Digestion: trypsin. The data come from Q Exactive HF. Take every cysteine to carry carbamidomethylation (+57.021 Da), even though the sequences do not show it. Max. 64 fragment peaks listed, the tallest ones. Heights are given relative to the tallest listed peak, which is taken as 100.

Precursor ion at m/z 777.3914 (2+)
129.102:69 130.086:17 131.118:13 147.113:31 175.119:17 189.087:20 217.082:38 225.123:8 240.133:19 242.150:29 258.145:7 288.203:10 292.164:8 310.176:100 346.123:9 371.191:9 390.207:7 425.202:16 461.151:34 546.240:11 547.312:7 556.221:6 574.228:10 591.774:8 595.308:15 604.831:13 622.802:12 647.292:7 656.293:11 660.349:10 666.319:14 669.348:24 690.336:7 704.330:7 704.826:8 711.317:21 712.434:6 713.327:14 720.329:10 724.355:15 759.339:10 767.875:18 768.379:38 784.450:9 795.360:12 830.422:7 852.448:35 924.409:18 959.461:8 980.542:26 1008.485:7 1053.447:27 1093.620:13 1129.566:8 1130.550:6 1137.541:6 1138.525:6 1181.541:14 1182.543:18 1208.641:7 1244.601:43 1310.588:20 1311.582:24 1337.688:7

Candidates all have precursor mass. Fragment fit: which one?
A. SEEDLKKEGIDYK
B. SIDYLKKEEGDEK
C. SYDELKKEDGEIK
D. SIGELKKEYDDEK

A fits best. Series b and y, matched ions: 23 for A, 2 for B, 3 for C and 3 for D.

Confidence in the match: 0.99
Annotation: 147.113 (y1 +K); 310.176 (y2 +Y); 425.202 (y3 +D); 595.308 (y5 +GI); 724.355 (y6 +E); 852.448 (y7 +K); 980.542 (y8 +K); 1093.620 (y9 +L); 547.312 (y9++); 1208.641 (y10 +D); 604.831 (y10++); 1337.688 (y11 +E); 669.348 (y11++); 217.082 (b2 +SE); 346.123 (b3 +E); 461.151 (b4 +D); 574.228 (b5 +L); 830.422 (b7 +KK); 959.461 (b8 +E); 1129.566 (b10 +GI); 1244.601 (b11 +D); 622.802 (b11++); 704.330 (b12++ +Y); 129.102 (y1-H2O); 130.086 (y1-NH3); 292.164 (y2-H2O); 660.349 (y11-H2O++); 556.221 (b5-H2O); 189.087 (a2); 546.240 (a5); 768.379 (parent-H2O++); 240.133 (KE-H2O internal); 258.145 (KE internal); 704.826 (b12++ isotope)
Likely also present: IQEKEEEFENTR, 2+, precursor 776.37. Ions: 175.119 (y1); 242.150 (b2); 371.191 (b3); 390.207 (y3); 666.319 (y5); 795.360 (y6); 924.409 (y7); 1053.447 (y8); 1181.541 (y9); 1310.588 (y10)